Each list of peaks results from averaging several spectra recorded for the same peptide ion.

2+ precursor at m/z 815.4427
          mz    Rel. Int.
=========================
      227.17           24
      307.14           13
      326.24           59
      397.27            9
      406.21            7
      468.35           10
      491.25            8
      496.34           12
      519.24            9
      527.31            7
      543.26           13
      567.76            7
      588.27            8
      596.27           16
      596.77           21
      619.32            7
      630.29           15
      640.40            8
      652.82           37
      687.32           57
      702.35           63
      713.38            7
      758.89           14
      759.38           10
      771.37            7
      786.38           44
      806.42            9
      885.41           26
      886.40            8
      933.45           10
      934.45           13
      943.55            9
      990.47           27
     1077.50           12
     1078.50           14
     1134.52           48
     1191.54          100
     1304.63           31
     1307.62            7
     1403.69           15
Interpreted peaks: 307.14 (y2+) | 406.21 (y3+) | 543.26 (y4+) | 630.29 (y5+) | 687.32 (y6+) | 786.38 (y7+) | 933.45 (y8+) | 990.47 (y9+) | 1077.50 (y10+) | 1134.52 (y11+) | 567.76 (y11++) | 1191.54 (y12+) | 596.27 (y12++) | 1304.63 (y13+) | 652.82 (y13++) | 1403.69 (y14+) | 702.35 (y14++) | 758.89 (y15++) | 227.17 (b2+) | 326.24 (b3+) | 496.34 (b5+) | 640.40 (b7+) | 943.55 (b10+) | 468.35 (a5+) | 806.42 (parent-H2O++) | 596.77 (y12++ M+1) | 759.38 (y15++ M+1) | 1078.50 (y10+ M+1)
Assignment: LLVLGGSGFVGSHVC(cam)K
Probability: 0.99
Next best: none
Modifications: carbamidomethylation on C15
Elemental formula: C73H120N20O20S
Calculated mass: 1628.8708 Da

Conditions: Species sampled: Zea mays. Dissociation method: CID.